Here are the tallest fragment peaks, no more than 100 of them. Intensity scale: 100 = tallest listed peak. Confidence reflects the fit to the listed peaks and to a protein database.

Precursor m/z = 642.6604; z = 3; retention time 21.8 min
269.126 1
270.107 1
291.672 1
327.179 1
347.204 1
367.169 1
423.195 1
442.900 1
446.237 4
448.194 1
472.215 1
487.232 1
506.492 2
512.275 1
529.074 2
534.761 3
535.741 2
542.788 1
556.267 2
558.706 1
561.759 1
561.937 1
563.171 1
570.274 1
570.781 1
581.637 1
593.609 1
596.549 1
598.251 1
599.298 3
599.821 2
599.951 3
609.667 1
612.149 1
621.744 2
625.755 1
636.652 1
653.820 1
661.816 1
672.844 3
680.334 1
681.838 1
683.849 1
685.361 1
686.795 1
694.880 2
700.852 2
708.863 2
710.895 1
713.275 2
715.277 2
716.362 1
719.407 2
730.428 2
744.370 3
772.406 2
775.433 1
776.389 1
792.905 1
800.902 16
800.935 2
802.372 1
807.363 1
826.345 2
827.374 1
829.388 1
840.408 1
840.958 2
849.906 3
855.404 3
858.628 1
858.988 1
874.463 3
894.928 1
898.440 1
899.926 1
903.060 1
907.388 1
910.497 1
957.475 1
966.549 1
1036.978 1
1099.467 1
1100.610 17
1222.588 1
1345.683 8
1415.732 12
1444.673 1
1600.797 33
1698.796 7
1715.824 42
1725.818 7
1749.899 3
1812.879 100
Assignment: IPDGQAEDARKAIDAAER, probability 99%
PTMs: none | Formula: C79H132N26O30 | Mass error: -0.5 ppm | Explained intensity: 62% | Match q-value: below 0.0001 | Protein: Lactaldehyde dehydrogenase (aldA, P25553) | Location: 38-55 | Taxon: Escherichia coli
Assigned peaks: int PDG = 270.107, y4 = 446.237, int EDAR = 472.215, prec-H2O+++ = 636.652, y12++ = 672.844, b15++ = 776.389, y15++ = 800.902, y16-NH3++ = 849.906, y10 = 1100.610, y15 = 1600.797, y16-NH3 = 1698.796, y16 = 1715.824, y17 = 1812.879

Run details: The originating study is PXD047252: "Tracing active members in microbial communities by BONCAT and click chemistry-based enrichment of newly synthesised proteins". Species listed for the study: Saccharomyces cerevisiae and Escherichia coli str. K-12 substr. W3110. Sample conditions: extract: newly synthesised protein eluate (amino acid-blocked streptavidin beads). Protease for the digest: trypsin. Instrument used: Bruker Daltonics timsTOF series.